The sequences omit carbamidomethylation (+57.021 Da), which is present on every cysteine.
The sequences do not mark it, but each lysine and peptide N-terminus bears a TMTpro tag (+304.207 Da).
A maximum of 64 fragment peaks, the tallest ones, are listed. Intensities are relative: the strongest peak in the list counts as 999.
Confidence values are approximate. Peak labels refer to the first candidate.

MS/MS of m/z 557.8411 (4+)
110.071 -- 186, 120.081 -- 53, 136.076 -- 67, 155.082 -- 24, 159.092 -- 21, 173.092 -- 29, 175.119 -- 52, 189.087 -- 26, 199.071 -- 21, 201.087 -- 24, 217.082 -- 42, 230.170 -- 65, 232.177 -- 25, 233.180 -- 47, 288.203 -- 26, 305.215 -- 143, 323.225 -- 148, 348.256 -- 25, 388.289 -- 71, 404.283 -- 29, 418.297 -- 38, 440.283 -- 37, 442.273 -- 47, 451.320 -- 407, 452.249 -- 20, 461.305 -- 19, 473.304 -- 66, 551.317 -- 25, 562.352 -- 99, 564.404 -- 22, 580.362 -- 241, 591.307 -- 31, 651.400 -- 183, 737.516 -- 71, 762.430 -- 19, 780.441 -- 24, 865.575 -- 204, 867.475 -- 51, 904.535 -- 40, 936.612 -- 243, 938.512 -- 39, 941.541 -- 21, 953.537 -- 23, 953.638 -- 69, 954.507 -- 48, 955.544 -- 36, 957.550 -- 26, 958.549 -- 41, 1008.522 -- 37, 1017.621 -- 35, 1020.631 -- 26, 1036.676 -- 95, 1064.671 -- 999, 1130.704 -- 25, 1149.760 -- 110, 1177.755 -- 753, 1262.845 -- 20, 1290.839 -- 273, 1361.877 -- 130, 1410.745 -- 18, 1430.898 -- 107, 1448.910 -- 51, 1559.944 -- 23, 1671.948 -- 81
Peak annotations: 173.092 (internal EA-CO); 189.087 (internal SE-CO); 199.071 (internal SE-H2O); 201.087 (internal EA); 217.082 (internal SE); 305.215 (intact tag); 451.320 (y1); 562.352 (y2-H2O); 580.362 (y2); 651.400 (y3); 737.516 (b1); 762.430 (y4-H2O); 780.441 (y4); 865.575 (b2); 867.475 (y5); 936.612 (b3); 938.512 (y6); 1036.676 (a4); 1064.671 (b4); 1149.760 (a5); 1177.755 (b5); 1262.845 (a6); 1290.839 (b6); 1361.877 (b7); 1430.898 (b8-H2O); 1448.910 (b8); 1559.944 (b9-H2O)
Best hit: KQAQILASEAEK (confident)
PTMs: only the fixed ones; Precursor mass error: -0.2 ppm; Intensity explained: 73%; Backbone bonds with an ion: 11 of 11; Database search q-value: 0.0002; From protein: Stomatin-like protein 2, mitochondrial (Stoml2, Q4FZT0); Observed mass: 2227.335 Da

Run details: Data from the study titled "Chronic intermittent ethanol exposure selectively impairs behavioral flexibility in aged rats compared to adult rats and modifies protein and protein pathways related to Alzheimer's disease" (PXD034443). This one is from Rattus norvegicus. Recorded for this sample: material: hippocampus; time: aged (70 weeks old at start); tmt mix: ethanol gavage and water gavage rats; fraction: 8. Proteins were proteolysed with trypsin. Measured on Q Exactive HF.